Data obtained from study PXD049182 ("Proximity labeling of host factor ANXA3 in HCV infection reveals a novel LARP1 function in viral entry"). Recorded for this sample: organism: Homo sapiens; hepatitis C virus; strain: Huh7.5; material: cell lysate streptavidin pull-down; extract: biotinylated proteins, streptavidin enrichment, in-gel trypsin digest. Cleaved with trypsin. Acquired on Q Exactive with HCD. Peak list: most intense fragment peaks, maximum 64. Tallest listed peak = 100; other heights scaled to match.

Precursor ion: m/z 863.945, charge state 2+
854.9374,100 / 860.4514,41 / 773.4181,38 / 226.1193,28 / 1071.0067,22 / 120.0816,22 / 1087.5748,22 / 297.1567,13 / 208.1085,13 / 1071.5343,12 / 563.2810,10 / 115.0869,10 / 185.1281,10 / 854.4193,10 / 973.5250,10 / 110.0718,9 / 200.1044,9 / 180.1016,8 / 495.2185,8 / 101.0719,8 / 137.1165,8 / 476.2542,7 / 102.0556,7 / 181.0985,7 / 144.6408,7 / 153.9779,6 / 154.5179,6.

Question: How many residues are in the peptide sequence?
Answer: 16 residues.

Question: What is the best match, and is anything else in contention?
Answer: QPAQSQNLSPLSGFSR[Label:13C(6)15N(4)]
Probability: 99%

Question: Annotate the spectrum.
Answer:
m/z 854.9374: parent-H2O++
m/z 860.4514: y(8)
m/z 773.4181: y(7)
m/z 226.1193: b(2)
m/z 120.0816: imm. F
m/z 1087.5748: y(10)
m/z 297.1567: b(3)
m/z 208.1085: b(2)-H2O
m/z 563.2810: y(5)
m/z 185.1281: y(1)
m/z 973.5250: y(9)
m/z 200.1044: int(AQ)
m/z 495.2185: b(5)-NH3
m/z 101.0719: a(1)
m/z 476.2542: y(4)

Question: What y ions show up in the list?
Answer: y1, y4, y5, y7, y8, y9 and y10.

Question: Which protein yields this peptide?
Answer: Cingulin (CGN, Q9P2M7, Homo sapiens), residues 250 to 265.

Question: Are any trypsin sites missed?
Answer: The peptide contains none.